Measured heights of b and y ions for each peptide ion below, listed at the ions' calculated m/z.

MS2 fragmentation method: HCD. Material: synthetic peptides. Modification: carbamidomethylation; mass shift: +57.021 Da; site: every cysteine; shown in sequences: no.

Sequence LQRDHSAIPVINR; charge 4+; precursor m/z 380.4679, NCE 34
[175.119]=24 y1
[201.627]=2 y3++
[242.150]=1 b2
[270.140]=1 b7+++
[289.162]=34 y2
[299.687]=2 y5++
[325.672]=13 b5++
[369.188]=46 b6++
[398.251]=1 b3
[402.246]=90 y3
[404.707]=100 b7++
[461.249]=33 b8++
[501.314]=11 y4
[509.775]=2 b9++
[513.278]=2 b4
[559.309]=1 b10++
[598.367]=3 y5
[650.337]=3 b5
[737.369]=1 b6
[808.406]=13 b7
[921.490]=5 b8

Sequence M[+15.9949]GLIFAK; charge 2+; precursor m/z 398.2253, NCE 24
[147.113]=41 y1
[205.064]=26 b2
[218.150]=36 y2
[239.655]=3 y4++
[296.197]=3 y5++
[318.148]=34 b3
[365.218]=82 y3
[431.232]=4 b4
[478.302]=100 y4
[578.301]=2 b5
[591.386]=26 y5
[648.408]=51 y6

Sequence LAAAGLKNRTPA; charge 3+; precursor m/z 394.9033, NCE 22
[185.128]=15 b2
[187.108]=3 y2
[256.166]=1 b3
[288.155]=1 y3
[327.203]=1 b4
[343.701]=1 y6++
[384.224]=1 b5
[400.243]=1 y7++
[428.754]=6 y8++
[444.257]=1 y4
[448.277]=1 b9++
[464.272]=13 y9++
[498.801]=1 b10++
[499.791]=100 y10++
[535.309]=97 y11++
[547.327]=1 b11++
[558.299]=3 y5
[686.394]=2 y6
[799.478]=1 y7
[856.500]=1 y8
[927.537]=1 y9

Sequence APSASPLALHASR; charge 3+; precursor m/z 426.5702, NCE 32
[169.097]=20 b2
[175.119]=10 y1
[235.627]=32 y4++
[256.129]=10 b3
[262.151]=9 y2
[292.169]=12 y5++
[327.166]=2 b4
[327.688]=12 y6++
[333.188]=44 y3
[384.230]=14 y7++
[414.198]=2 b5
[432.756]=100 y8++
[470.247]=82 y4
[476.272]=36 y9++
[511.251]=5 b6
[511.791]=5 y10++
[555.307]=13 y11++
[583.331]=50 y5
[603.833]=1 y12++
[624.335]=7 b7
[654.368]=84 y6
[695.372]=1 b8
[767.452]=33 y7
[864.505]=58 y8
[951.537]=14 y9
[1022.574]=3 y10
[1109.606]=4 y11

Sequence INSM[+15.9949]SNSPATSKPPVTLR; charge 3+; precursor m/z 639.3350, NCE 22
[175.119]=2 y1
[228.134]=41 b2
[315.166]=6 b3
[341.716]=10 y6++
[449.279]=2 y8++
[462.202]=5 b4
[499.803]=2 y9++
[549.234]=2 b5
[583.848]=9 y11++
[617.790]=3 b12++
[627.364]=12 y12++
[682.425]=21 y6
[684.386]=10 y13++
[727.902]=37 y14++
[801.419]=17 y15++
[844.935]=100 y16++
[901.957]=17 y17++

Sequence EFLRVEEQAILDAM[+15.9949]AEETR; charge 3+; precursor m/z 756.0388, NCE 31
[175.119]=17 y1
[276.167]=27 y2
[277.118]=5 b2
[376.666]=6 y6++
[405.209]=17 y3
[412.184]=9 y7++
[452.232]=5 b7++
[516.261]=28 b8++
[526.240]=8 y9++
[534.252]=22 y4
[546.303]=5 b4
[551.780]=55 b9++
[605.289]=50 y5
[608.322]=7 b10++
[645.372]=2 b5
[752.324]=32 y6
[757.896]=2 b13++
[774.414]=12 b6
[823.361]=41 y7
[903.457]=23 b7
[938.388]=85 y8
[995.499]=3 y17++
[1031.516]=23 b8
[1051.472]=69 y9
[1102.553]=100 b9
[1164.557]=9 y10
[1215.637]=36 b10
[1235.594]=3 y11
[1328.721]=6 b11
[1443.748]=6 b12

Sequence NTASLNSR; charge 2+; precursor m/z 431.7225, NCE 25
[175.119]=4 y1
[216.098]=40 b2
[262.151]=2 y2
[287.135]=5 b3
[288.659]=1 y5++
[374.701]=2 y7++
[376.194]=15 y3
[489.278]=18 y4
[576.310]=76 y5
[647.347]=100 y6
[748.395]=8 y7